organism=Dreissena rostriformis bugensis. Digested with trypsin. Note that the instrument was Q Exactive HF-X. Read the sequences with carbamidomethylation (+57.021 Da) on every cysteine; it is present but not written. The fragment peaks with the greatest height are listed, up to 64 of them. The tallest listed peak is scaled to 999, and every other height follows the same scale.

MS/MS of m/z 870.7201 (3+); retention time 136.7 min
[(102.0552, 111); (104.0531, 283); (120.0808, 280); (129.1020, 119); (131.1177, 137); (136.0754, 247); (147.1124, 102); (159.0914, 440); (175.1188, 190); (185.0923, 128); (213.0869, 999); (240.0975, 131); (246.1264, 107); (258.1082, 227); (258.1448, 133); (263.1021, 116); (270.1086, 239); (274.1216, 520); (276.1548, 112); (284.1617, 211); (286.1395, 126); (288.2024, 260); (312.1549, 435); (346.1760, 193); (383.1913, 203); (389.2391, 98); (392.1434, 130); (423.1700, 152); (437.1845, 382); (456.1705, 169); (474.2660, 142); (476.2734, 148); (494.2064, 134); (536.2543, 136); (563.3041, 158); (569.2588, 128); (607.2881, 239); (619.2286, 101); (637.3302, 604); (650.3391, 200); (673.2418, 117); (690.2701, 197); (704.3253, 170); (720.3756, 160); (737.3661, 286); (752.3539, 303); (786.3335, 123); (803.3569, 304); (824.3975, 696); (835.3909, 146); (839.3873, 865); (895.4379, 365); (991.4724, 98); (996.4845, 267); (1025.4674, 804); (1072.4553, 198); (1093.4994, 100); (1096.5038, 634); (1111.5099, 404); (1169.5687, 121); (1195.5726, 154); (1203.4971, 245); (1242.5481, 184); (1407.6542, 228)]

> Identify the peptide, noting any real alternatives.
LPDNEYAPDGMPDVAWSDYGELR
Reliability: 0.99

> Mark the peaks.
- Imm-E, 102.0552
- Imm-M, 104.0531
- Imm-Y, 136.0754
- Imm-W, 159.0914
- y1, 175.1188
- PDG internal, 270.1086
- DVA internal, 286.1395
- y2, 288.2024
- PDV internal, 312.1549
- PDVA internal, 383.1913
- PDNE internal, 456.1705
- y4, 474.2660
- b5, 569.2588
- y5, 637.3302
- PDNEYA internal, 690.2701
- y12^2+, 704.3253
- y6, 752.3539
- b7-17, 786.3335
- b7, 803.3569
- y7, 839.3873
- y8, 1025.4674
- b10, 1072.4553
- y9, 1096.5038
- y10, 1195.5726
- b11, 1203.4971
- y12, 1407.6542

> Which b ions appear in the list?
b5, b7, b10 and b11.